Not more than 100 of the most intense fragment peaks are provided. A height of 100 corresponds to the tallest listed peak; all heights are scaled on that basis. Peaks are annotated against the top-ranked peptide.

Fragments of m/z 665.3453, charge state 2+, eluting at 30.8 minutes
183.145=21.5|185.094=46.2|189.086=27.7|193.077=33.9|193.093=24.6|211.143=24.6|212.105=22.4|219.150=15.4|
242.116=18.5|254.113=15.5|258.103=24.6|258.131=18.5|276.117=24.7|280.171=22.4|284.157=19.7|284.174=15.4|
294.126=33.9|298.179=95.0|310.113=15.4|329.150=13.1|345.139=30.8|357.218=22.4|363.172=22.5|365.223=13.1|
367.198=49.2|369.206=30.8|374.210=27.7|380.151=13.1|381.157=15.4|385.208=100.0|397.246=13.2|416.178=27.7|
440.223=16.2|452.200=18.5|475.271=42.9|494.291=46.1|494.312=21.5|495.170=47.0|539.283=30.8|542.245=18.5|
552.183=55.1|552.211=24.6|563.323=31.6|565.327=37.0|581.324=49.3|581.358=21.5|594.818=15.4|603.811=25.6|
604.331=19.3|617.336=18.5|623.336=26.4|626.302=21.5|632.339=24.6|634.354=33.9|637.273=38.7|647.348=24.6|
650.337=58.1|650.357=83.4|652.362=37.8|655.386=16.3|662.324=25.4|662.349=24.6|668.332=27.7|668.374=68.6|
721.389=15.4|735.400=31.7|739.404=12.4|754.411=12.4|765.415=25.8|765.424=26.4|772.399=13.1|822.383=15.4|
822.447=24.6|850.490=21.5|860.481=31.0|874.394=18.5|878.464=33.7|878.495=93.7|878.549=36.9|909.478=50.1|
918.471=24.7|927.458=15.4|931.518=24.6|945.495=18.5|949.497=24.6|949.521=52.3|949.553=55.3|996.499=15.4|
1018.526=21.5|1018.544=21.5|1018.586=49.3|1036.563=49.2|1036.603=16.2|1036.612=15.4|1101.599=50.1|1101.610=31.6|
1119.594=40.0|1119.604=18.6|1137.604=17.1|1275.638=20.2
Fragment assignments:
y3 +TSS	294.126
y4 +S	381.157
y5 +A	452.200
y7 +PI	662.324
y10 +PVS	945.495
b2 +SP	185.094
b3 +L	298.179
b4 +S	385.208
b6 +PV	581.324
b7 +S	668.374
b8 +P	765.415
b9 +I	878.495
b10 +A	949.521
b11 +S	1036.563
b12 +T	1137.604
y3-H2O	276.117
b3-H2O	280.171
b4-H2O	367.198
b6-H2O	563.323
b7-H2O	650.357
b9-H2O	860.481
b10-H2O	931.518
b11-H2O	1018.544
b12-H2O	1119.604
int. SPV	284.157
int. LSPV	397.246
Putative peptide: SPLSPVSPIASTSS (secure, 99%)
Modified residues: none; Error: -4.7 ppm; Share of listed intensity explained: 35%; Cleavages seen: 10 of 13; Measured neutral mass: 1328.676 Da; Stretches of unproven order: S1-P2, P5-V6

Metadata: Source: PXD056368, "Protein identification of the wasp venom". Recorded for this sample: organism: Vespa mandarinia; material: venom sac (female wasp); extract: acetone-precipitated protein, SDS-PAGE in-gel tryptic digest. The peptides come from proteins digested with trypsin. The mass spectrometer was TripleTOF 5600+.